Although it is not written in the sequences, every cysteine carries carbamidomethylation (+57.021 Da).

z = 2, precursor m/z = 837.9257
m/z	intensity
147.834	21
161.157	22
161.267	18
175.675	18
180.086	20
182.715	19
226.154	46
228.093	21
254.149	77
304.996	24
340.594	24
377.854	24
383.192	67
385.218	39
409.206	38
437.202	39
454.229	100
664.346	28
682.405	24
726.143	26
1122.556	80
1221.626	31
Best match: (+26.02)-LNEAVSFENFLHTK (very low, 35%)
Observed mass: 1673.837 Da
Fragment matches:
- y3, 385.218
- y9, 1122.556
- y10, 1221.626
- b2, 254.149
- b3, 383.192
- b4, 454.229
- b4-NH3, 437.202
- a2, 226.154

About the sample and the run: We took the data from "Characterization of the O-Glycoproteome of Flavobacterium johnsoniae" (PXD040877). Sample from Flavobacterium johnsoniae UW101. The sample: strain: UW101; extract: SDS-PAGE gel bands, trypsin digest. The digestion used trypsin. Measurements were performed with Orbitrap Fusion Lumos as the instrument.